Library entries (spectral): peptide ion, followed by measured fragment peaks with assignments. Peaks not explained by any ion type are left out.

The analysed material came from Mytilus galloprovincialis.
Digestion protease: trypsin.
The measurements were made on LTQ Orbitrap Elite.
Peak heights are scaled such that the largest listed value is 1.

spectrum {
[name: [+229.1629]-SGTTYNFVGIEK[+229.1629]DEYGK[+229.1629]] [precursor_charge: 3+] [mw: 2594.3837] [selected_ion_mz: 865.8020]
mz	intensity	Ion
120.081	0.11	immonium F
136.076	0.12	immonium Y
230.170	1.00	whole tag
289.207	0.10	a1
317.202	0.12	b1
374.223	0.08	b2
376.275	0.15	y1
433.296	0.13	y2
447.276	0.09	a3
475.271	0.17	b3
548.321	0.10	a4
558.307	0.06	b4-H2O
576.319	0.27	b4
596.360	0.13	y3
602.332	0.03	int(EK[+229.1629]D)
711.387	0.10	a5
725.402	0.20	y4
739.382	0.16	b5
748.916	0.04	y9++
825.431	0.09	a6
840.428	0.17	y5
853.426	0.50	b6
972.495	0.12	a7
1000.494	0.30	b7
1099.558	0.16	b8
1156.572	0.10	b9
}
ID confidence: 99%

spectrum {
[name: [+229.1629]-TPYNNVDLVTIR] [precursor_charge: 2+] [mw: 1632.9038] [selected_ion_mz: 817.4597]
mz	intensity	Ion
136.076	0.08	immonium Y
158.093	0.05	y1-NH3
175.119	0.33	y1
230.170	1.00	whole tag
271.176	0.07	y2-NH3
288.204	0.06	y2
303.223	0.49	a1
328.187	0.05	int(VDL)
329.146	0.07	int(NVD)
331.218	0.35	b1
375.166	0.14	int(PYN)
389.251	0.06	y3
443.190	0.05	int(NNVD)
488.320	0.06	y4
489.210	0.12	int(PYNN)
588.278	0.07	int(PYNNV)
591.335	0.10	b3
601.403	0.62	y5
677.382	0.04	a4
703.305	0.15	int(PYNNVD)
705.375	0.10	b4
716.427	0.08	y6
815.497	0.04	y7
819.423	0.15	b5
918.488	0.05	b6
929.544	0.05	y8
1033.516	0.24	b7
1043.578	0.07	y9
1206.648	0.09	y10
1285.688	0.04	y11-H2O
1303.701	0.42	y11
}
ID confidence: 99%

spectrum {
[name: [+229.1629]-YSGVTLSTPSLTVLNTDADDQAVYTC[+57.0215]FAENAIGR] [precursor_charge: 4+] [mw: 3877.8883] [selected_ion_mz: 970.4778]
mz	intensity	Ion
136.075	0.20	immonium Y
167.082	0.09	int(PS-H2O)
175.119	0.17	y1
185.091	0.23	int(PS)
216.097	0.11	int(NT)
230.170	0.12	whole tag
232.140	0.23	y2
315.129	0.13	int(DQA)
379.142	0.09	int(C[+57.0215]FA)
393.233	0.14	b1
399.224	0.11	int(LSTP)
409.153	0.09	int(TC[+57.0215]F)
416.260	0.10	y4
530.304	0.26	y5
537.287	0.29	b3
608.359	0.22	a4
636.354	0.96	b4
659.346	0.18	y6
719.391	0.20	b5-H2O
730.380	0.28	y7
737.403	0.96	b5
822.493	0.09	a6
850.485	0.70	b6
877.450	0.28	y8
919.508	0.43	b7-H2O
937.516	0.75	b7
1020.460	0.09	y9-NH3
1020.552	0.49	b8-H2O
1037.487	0.36	y9
1038.561	0.58	b8
1138.528	0.73	y10
1301.594	1.00	y11
1335.721	0.09	b11
1400.647	0.21	y12
1401.660	0.24	y12 isotope
1471.681	0.11	y13
}
ID confidence: 99%